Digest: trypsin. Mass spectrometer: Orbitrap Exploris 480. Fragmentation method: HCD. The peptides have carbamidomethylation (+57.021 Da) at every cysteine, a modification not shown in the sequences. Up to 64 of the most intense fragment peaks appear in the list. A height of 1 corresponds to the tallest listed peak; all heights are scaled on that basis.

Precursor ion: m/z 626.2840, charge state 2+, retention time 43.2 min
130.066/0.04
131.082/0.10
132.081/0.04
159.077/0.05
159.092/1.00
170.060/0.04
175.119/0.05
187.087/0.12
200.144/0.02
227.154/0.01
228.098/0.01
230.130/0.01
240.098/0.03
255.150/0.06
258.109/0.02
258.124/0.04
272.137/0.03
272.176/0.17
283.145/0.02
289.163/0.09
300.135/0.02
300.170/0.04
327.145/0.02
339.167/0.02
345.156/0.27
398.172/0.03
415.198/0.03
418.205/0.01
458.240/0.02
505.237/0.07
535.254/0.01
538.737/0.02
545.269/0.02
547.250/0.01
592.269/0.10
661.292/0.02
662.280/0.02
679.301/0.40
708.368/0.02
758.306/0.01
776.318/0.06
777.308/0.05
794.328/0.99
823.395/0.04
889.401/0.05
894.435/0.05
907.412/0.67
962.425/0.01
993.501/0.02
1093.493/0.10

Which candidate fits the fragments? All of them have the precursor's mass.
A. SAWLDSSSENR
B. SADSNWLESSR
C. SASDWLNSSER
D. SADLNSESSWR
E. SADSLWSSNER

Choose A, SAWLDSSSENR.

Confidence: very strong, 99%
Fragment matches: [(131.082, "a2"), (159.077, "b2"), (159.092, "immonium W"), (175.119, "y1"), (230.130, "int. AW-CO"), (258.124, "int. AW"), (272.137, "y2-NH3"), (272.176, "int. WL-CO"), (289.163, "y2"), (300.170, "int. WL"), (327.145, "b3-H2O"), (345.156, "b3"), (415.198, "int. WLD"), (418.205, "y3"), (458.240, "b4"), (505.237, "y4"), (538.737, "y9-NH3 2+"), (547.250, "y9 2+"), (592.269, "y5"), (661.292, "y6-H2O"), (662.280, "y6-NH3"), (679.301, "y6"), (776.318, "y7-H2O"), (777.308, "y7-NH3"), (794.328, "y7"), (889.401, "y8-H2O"), (907.412, "y8"), (1093.493, "y9")]